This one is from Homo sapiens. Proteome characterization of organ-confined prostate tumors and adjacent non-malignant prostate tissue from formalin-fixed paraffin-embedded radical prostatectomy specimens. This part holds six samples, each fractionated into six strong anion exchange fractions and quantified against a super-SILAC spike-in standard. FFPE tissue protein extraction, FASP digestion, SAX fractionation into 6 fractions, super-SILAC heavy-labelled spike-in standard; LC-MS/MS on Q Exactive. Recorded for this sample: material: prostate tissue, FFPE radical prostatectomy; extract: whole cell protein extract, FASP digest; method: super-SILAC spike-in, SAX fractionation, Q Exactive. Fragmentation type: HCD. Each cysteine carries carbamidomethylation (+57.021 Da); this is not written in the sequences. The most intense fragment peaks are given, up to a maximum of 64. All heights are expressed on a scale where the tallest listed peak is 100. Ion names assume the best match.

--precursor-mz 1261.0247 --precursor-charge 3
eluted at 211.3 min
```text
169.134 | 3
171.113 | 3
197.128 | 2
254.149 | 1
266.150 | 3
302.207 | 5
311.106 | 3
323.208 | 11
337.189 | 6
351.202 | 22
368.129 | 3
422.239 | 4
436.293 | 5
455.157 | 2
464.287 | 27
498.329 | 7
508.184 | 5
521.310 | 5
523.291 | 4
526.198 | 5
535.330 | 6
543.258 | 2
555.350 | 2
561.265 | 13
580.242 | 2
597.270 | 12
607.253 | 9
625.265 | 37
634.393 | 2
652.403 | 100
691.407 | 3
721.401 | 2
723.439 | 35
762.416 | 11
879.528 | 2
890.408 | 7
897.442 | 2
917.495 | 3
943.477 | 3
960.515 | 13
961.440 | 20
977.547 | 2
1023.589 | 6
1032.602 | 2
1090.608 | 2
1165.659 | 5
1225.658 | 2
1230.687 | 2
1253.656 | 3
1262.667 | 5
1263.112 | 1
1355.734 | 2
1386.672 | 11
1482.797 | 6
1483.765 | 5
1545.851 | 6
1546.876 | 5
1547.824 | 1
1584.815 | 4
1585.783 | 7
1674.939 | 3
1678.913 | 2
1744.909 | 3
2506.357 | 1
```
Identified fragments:
302.207,y3
498.329,y5
555.350,y6
652.403,y7
723.439,y8
879.528,y10
1165.659,y13
311.106,b2
368.129,b3
455.157,b4
526.198,b5
625.265,b6
890.408,b9
961.440,b10
1386.672,b14
171.113,y2-H2O
508.184,b5-H2O
561.265,b6-CH4SO
607.253,b6-H2O
897.442,b10-CH4SO
597.270,a6
169.134,internal-VP-CO
197.128,internal-VP
254.149,internal-GPV
266.150,internal-PPA
337.189,internal-PPAA
351.202,internal-PGPV
464.287,internal-PGPVI
521.310,internal-PGPVIG
523.291,internal-PTNLP
Proposed peptide: M(+15.99)YGSAVPPAAPTNLPTPPVTQPVSLLGTQGVAPGPVIGL
Posterior probability: 0.90
Mods: oxidation on M1 | Molecular formula: C172H278N42O51S | Monoisotopic mass: 3780.0172 Da | Explained intensity: 73% | Backbone bonds with an ion: 15 of 38 | Source protein: SR-related and CTD-associated factor 4 (SCAF4, O95104) | Protein's organism: Homo sapiens | Order not shown by the fragments: M1-Y2, P7-A9, P11-L14, P15-L26, G27-Q29, G30-V31, P35-V36, I37-L39